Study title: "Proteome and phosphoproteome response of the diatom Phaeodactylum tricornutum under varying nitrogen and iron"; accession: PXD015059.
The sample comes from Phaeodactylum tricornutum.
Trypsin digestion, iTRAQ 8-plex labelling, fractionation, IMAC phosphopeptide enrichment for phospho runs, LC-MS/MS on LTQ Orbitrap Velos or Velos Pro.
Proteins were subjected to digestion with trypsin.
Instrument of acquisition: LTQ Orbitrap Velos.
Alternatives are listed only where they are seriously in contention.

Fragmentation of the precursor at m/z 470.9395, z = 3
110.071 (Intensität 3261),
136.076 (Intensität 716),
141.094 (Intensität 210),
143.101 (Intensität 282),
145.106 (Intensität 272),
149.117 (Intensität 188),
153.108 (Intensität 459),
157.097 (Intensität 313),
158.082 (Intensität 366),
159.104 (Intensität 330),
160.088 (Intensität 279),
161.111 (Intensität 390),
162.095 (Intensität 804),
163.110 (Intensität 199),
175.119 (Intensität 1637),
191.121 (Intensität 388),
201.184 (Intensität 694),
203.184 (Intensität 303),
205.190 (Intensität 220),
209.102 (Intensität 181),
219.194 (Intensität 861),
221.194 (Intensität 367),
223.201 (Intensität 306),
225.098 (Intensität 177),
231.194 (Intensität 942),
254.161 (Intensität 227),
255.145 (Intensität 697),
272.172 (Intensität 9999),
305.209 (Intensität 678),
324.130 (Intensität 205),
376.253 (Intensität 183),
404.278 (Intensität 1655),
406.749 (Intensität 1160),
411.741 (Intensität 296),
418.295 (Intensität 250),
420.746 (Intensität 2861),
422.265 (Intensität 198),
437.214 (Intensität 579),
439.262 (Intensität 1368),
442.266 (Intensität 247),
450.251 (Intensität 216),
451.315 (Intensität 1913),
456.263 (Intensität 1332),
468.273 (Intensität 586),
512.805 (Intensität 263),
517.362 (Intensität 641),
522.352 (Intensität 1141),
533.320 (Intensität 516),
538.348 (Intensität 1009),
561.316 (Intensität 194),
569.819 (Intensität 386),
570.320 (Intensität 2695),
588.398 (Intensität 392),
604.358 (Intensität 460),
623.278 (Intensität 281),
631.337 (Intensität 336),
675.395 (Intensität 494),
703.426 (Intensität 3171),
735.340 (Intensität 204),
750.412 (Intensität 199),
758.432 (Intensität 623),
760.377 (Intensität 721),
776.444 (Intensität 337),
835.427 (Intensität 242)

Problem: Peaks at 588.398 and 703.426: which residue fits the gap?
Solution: Delta = 115.028; match: asparagine (N) with deamidation (residue mass 115.027).

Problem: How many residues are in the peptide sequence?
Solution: 10 residues in total.

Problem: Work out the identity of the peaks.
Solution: 175.12 is y1 | 272.17 is y2 | 404.28 is b1 | 517.36 is b2 | 588.40 is b3 | 703.43 is b4 | 420.75 is b5++ | 456.26 is b6++ | 512.81 is b7++ | 570.32 is b8++ | 254.16 is y2-H2O | 255.15 is y2-NH3 | 411.74 is b5-H2O++ | 561.32 is b8-H2O++ | 209.10 is internal HA | 324.13 is internal AN(deam)H | 437.21 is internal IAN(deam)H | 110.07 is imm(H) | 305.21 is tag ion

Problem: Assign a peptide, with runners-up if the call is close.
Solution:
* (itraq8)-VIAN(deam)HALDPR, firm